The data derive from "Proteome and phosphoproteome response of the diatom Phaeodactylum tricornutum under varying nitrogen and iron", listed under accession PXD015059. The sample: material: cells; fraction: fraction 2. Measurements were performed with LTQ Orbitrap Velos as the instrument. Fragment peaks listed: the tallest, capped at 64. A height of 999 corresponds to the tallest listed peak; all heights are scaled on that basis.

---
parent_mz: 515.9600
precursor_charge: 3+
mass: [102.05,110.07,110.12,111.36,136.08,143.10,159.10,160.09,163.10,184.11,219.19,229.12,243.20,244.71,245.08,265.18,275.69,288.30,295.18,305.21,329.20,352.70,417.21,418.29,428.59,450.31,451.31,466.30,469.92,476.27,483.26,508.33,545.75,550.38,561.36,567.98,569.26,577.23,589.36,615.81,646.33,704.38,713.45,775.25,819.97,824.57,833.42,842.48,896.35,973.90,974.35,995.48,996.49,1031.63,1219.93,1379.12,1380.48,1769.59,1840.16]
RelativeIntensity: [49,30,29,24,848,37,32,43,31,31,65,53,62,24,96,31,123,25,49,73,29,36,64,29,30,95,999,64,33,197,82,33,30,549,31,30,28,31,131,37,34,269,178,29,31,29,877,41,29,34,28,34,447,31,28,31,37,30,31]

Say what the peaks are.
451.31  y(1)
550.38  y(2)
275.69  y(2)^2
713.45  y(3)
842.48  y(4)
476.27  b(2)
589.36  b(3)
704.38  b(4)
833.42  b(5)
996.49  b(6)
561.36  a(3)
229.12  internal LD
245.08  internal DE
102.05  imm. E
136.08  imm. Y
305.21  cleaved tag

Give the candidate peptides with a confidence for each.
[+304.2054]-GNLDEYVK[+304.2054] (secure, 99%)

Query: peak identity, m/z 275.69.
m/z 275.69, ion y(2)^2, the last 2 residues (VK), charge 2+.

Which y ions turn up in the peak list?
y1, y2, y3 and y4.